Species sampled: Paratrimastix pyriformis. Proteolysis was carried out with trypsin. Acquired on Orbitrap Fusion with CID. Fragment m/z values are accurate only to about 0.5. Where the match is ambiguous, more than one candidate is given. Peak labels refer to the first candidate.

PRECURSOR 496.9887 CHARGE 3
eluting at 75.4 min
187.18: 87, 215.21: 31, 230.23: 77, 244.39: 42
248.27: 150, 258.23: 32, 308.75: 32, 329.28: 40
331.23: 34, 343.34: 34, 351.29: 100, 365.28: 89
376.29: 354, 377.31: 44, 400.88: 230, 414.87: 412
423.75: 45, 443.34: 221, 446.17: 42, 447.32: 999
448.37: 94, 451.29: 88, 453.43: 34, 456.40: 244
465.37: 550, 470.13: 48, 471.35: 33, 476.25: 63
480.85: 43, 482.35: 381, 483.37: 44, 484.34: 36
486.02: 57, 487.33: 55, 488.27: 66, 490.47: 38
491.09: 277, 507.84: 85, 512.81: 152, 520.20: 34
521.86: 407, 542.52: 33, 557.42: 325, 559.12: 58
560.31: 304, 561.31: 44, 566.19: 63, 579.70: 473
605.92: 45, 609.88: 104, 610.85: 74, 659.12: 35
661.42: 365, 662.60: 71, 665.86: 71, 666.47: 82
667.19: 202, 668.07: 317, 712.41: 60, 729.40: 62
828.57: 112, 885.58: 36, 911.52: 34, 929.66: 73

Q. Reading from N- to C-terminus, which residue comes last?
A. K, lysine.

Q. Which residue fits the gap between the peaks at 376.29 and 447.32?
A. The spacing of 71.03 matches alanine (A), whose residue mass is 71.04.

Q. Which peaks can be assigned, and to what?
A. 376.29 y1; 447.32 y2; 560.31 y3; 661.42 y4; 331.23 y4(2+); 258.23 b2(2+); 308.75 b3(2+); 729.40 b4; 365.28 b4(2+); 828.57 b5; 414.87 b5(2+); 929.66 b6; 465.37 b6(2+); 521.86 b7(2+); 557.42 b8(2+); 712.41 b4-NH3; 911.52 b6-H2O; 456.40 b6-H2O(2+); 512.81 b7-H2O(2+); 487.33 a2; 491.09 parent-H2O(3+); 377.31 y1+i; 448.37 y2+i; 561.31 y3+i; 662.60 y4+i

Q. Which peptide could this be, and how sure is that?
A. {"(tmt)-RETLVTLAK(tmt)": 0.99}

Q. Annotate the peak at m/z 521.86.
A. m/z 521.86 corresponds to b7(2+), i.e. the first 7 residues (RETLVTL), charge 2+.

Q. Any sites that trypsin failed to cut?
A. 1 (after R1).

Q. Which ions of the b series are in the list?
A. b2, b3, b4, b5, b6, b7 and b8.